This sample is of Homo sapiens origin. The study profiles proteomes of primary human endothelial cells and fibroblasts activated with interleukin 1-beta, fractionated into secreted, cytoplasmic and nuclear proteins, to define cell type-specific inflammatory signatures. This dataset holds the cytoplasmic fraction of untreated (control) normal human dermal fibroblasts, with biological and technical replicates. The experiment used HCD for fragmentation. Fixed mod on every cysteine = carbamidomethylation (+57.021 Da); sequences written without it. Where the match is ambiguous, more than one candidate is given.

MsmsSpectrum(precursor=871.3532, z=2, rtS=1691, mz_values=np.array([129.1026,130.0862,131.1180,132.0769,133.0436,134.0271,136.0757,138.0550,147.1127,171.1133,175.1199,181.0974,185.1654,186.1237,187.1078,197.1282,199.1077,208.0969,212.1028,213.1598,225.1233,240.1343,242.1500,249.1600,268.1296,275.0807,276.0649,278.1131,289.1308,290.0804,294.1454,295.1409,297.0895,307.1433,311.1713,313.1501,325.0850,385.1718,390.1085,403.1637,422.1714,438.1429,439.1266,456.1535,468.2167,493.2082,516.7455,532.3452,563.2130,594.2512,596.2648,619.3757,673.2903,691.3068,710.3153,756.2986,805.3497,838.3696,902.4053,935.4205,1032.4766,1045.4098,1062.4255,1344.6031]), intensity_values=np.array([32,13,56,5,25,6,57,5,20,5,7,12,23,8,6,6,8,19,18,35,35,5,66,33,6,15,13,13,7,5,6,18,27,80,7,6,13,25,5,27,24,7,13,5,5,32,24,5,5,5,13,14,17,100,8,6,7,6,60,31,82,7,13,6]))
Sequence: LQCYN(deam)CPNPTADCK (fairly confident); else LQ(deam)CYNCPNPTADCK (doubtful)
Localization is not certain.
Mods: deamidation on N5; Elemental formula: C70H108N20O26S3; Error: +0.7 ppm; Bond coverage: 10 of 13; From protein: CD59 glycoprotein (CD59, P13987)
Interpreted peaks, assuming the first: y6 = 691.3068, y2 = 307.1433, b2 = 242.1500, y8 = 902.4053, imm. Y = 136.0757, b2-NH3 = 225.1233, y1-H2O = 129.1026, y4 = 493.2082, imm. C(cam) = 133.0436, internal PTAD = 385.1718, y3 = 422.1714, y1 = 147.1127, internal NPT-H2O = 295.1409, internal PN = 212.1028, y6-H2O = 673.2903, internal PNPTAD = 596.2648, y9 = 1062.4255, internal CYN(deam) = 439.1266, internal N(deam)C = 276.0649, y1-NH3 = 130.0862, internal PT-H2O = 181.0974, internal PT = 199.1077, y2-H2O = 289.1308, y7 = 805.3497, y9-NH3 = 1045.4098, internal NPT = 313.1501, internal PT-CO = 171.1133, y5 = 594.2512